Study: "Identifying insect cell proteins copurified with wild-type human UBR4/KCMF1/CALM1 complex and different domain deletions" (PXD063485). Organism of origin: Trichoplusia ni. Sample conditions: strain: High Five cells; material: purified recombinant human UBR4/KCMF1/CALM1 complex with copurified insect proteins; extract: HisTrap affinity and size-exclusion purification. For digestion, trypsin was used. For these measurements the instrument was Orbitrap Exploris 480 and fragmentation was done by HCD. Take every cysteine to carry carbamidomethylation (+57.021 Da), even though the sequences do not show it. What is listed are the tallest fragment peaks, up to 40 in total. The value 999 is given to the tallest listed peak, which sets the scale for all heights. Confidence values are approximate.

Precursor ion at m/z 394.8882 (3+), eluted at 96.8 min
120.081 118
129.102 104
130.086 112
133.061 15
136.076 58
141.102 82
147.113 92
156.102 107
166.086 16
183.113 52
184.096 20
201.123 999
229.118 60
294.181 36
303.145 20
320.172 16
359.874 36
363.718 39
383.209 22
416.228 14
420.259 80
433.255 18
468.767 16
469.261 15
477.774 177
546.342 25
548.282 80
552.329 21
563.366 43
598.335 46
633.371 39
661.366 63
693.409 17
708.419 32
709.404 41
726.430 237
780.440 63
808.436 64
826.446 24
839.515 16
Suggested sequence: DIDLYRLFK (confident, 99%)
Elemental formula: C56H87N13O15
Error: -1.4 ppm
Explained intensity: 76%
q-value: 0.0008
From protein: AT-rich interactive domain-containing protein 4A isoform X2 (LOC113504862, A0A7E5WQX1)
Species: Trichoplusia ni
Order taken from the database: D1-I2, R6-L7
Annotation: y1+ at 147.113; y2+ at 294.181; y4+ at 563.366; y5+ at 726.430; y5++ at 363.718; y6+ at 839.515; y6++ at 420.259; y7++ at 477.774; b2+ at 229.118; y1-H2O+ at 129.102; y1-NH3+ at 130.086; y4-NH3+ at 546.342; y5-NH3+ at 709.404; y7-H2O++ at 468.767; y7-NH3++ at 469.261; a2+ at 201.123; int. YR at 320.172; int. LYR at 433.255; int. DLYR at 548.282; imm F at 120.081; imm Y at 136.076